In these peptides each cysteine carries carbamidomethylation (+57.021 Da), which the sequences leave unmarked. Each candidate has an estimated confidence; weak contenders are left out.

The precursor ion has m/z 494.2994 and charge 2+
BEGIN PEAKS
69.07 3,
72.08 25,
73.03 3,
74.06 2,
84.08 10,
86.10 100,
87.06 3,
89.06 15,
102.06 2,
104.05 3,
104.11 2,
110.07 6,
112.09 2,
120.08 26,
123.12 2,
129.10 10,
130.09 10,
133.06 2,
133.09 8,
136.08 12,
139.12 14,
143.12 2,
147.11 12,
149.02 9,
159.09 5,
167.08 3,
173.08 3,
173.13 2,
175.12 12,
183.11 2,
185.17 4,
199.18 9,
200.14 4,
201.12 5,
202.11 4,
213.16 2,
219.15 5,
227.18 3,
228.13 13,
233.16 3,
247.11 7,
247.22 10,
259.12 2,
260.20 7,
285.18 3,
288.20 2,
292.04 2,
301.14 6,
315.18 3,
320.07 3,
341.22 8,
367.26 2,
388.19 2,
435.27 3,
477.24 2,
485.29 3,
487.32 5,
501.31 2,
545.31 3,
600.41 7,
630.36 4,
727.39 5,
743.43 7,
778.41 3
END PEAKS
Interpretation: (pyro)-QYILNIIK - fairly confident, 95%
Molecular formula: C48H78N10O12
Calculated monoisotopic mass: 986.5801 Da
Precursor mass error: +4.2 ppm
Share of listed intensity explained: 42%
Bond coverage: 4 of 7
Source protein: T-complex protein 1 subunit delta (G4VHD9)
Assigned peaks: immonium K-NH3 = 84.08; immonium L/I = 86.10; immonium N = 87.06; y1-H2O = 129.10; y1-NH3 = 130.09; immonium Y = 136.08; y1 = 147.11; a2 = 247.11; y2 = 260.20; internal ILN = 341.22; b3 = 388.19; p-H2O(2+) = 485.29; y4 = 487.32; y5 = 600.41

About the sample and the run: The sample comes from Schistosoma mansoni. Conditions of this sample: material: male head; time: adult, 45 days after mouse infection; sex: male. Protein digestion was performed with trypsin.